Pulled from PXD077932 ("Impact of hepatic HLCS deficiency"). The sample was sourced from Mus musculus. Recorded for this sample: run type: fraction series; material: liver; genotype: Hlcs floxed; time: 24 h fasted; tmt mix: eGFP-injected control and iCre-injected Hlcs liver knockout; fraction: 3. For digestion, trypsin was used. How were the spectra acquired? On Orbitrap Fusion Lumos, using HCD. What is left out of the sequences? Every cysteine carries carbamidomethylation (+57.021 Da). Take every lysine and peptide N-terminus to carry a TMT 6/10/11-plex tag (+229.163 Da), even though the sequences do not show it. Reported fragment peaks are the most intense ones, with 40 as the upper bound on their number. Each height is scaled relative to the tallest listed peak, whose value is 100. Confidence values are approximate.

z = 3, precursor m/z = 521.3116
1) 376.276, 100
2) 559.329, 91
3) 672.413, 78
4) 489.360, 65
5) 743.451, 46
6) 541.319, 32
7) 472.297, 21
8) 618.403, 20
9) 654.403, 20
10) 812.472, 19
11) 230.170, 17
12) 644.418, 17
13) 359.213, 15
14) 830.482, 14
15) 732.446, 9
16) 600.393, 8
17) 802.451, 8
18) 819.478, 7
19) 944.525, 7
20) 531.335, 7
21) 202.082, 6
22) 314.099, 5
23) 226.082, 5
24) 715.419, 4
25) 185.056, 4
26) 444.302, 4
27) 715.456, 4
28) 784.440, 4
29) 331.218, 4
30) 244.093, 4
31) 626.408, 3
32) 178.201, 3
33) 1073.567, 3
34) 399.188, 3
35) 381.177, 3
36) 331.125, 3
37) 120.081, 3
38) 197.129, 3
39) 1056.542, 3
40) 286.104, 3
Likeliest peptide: ELSLASNELK (0.99)
PTMs: only the fixed ones
Chemical formula: C63[13C]8H122N14[15N]2O22
Calculated mass: 1560.9129 Da
Matched intensity: 95%
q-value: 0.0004
Protein's organism: Mus musculus
Order not shown by the fragments: none
Explained peaks:
| m/z | ion |
|---|---|
| 376.276 | y1 |
| 559.329 | b3 |
| 672.413 | b4 |
| 489.360 | y2 |
| 743.451 | b5 |
| 541.319 | b3-H2O |
| 472.297 | b2 |
| 618.403 | y3 |
| 654.403 | b4-H2O |
| 812.472 | b6-H2O |
| 230.170 | tag ion |
| 644.418 | a4 |
| 359.213 | b1 |
| 830.482 | b6 |
| 732.446 | y4 |
| 600.393 | y3-H2O |
| 802.451 | y5-NH3 |
| 819.478 | y5 |
| 944.525 | b7 |
| 531.335 | a3 |
| 202.082 | int. SN |
| 226.082 | int. NE-H2O |
| 715.419 | y4-NH3 |
| 444.302 | a2 |
| 715.456 | a5 |
| 331.218 | a1 |
| 244.093 | int. NE |
| 1073.567 | b8 |
| 331.125 | int. SNE |
| 1056.542 | b8-NH3 |